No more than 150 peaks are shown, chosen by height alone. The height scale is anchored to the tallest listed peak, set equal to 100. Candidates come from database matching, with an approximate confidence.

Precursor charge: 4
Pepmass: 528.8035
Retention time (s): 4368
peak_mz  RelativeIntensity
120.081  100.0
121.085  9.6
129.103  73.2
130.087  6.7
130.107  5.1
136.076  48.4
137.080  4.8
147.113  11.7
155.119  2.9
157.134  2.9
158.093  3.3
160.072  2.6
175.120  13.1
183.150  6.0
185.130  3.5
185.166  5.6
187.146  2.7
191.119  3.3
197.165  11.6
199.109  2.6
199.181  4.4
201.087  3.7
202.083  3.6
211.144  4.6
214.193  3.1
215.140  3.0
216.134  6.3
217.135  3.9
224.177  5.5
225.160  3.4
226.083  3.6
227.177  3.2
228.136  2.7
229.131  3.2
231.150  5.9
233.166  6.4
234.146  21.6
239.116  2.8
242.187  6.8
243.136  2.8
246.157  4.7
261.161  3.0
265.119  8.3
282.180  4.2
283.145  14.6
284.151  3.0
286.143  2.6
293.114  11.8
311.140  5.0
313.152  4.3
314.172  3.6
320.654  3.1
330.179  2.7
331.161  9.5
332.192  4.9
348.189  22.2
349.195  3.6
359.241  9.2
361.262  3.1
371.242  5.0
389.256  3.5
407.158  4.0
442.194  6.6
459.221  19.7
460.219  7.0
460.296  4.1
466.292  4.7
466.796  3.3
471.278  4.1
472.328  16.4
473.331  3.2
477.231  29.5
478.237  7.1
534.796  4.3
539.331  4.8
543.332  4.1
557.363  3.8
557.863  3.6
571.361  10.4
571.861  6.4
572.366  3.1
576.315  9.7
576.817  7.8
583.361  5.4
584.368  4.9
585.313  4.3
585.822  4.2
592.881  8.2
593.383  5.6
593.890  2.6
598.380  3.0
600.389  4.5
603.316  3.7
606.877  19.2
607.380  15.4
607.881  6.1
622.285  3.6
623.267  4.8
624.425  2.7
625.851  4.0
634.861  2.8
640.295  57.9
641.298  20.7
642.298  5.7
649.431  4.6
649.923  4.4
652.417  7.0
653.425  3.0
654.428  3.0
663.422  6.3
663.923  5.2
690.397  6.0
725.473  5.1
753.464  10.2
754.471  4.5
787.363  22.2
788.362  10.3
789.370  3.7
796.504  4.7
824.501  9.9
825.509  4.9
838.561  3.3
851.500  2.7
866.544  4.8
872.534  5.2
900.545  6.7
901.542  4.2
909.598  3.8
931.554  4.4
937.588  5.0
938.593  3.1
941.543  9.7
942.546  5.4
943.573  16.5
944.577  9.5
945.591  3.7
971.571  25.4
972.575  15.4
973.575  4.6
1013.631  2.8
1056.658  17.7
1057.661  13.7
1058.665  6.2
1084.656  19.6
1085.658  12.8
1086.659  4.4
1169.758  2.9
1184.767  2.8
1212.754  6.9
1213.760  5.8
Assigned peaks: y1 +K (147.113); y2 +S (234.146); y3 +N (348.189); y4 +E (477.231); y4(2+) (239.116); y5 +Y (640.295); y5(2+) (320.654); y6 +F (787.363); b2 +KI (242.187); b3 +F (389.256); b4 +A (460.296); b8(2+) (466.292); b10(2+) +PL (571.361); b11 +A (1212.754); b11(2+) (606.877); b12(2+) +L (663.422); y1-H2O (129.103); y1-NH3 (130.087); y2-H2O (216.134); y3-H2O (330.179); y3-NH3 (331.161); y4-H2O (459.221); y5-H2O (622.285); y5-NH3 (623.267); b2-H2O (224.177); b2-NH3 (225.160); b3-H2O (371.242); b5-H2O (543.332); a2 (214.193); a3 (361.262); int. LA-CO (157.134); int. PL-CO (183.150); int. LA (185.130); int. TL-CO (187.146); int. NS (202.083); int. PL (211.144); int. TL (215.140); int. IF-CO (233.166); int. IF (261.161); int. YE-CO (265.119); int. PLA (282.180); int. FY-CO (283.145); int. YE (293.114); int. FY (311.140); int. YEN (407.158); imm(F) (120.081); imm(Y) (136.076); imm(F) iso1 (121.085); y1-H2O iso1 (130.107); imm(Y) iso1 (137.080); int. FY-CO iso1 (284.151); y3 iso1 (349.195); b8(2+) iso1 (466.796); y4 iso1 (478.237); b10(2+) iso1 (571.861); b10(2+) iso2 (572.366); b11(2+) iso1 (607.380); b11(2+) iso2 (607.881); y5 iso1 (641.298); y5 iso2 (642.298); b12(2+) iso1 (663.923); y6 iso1 (788.362); y6 iso2 (789.370); b11 iso1 (1213.760)
Match: KIFATLTRPLALFYENSK - near certain, 99%
Mods: none
Formula: C100H158N24O26
Calculated mass: 2111.1779 Da
Species: Homo sapiens
Neutral mass: 2111.185 Da

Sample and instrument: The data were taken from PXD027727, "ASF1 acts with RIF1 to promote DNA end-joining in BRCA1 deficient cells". Derived from Homo sapiens. The sample: strain: HEK293T; material: cells; genotype: SFB tag knock-in at endogenous RIF1 N-terminus; treatment: bait: SFB-RIF1; extract: soluble fraction, tandem affinity purification. The sample was digested using trypsin. These are HCD spectra acquired on Q Exactive HF.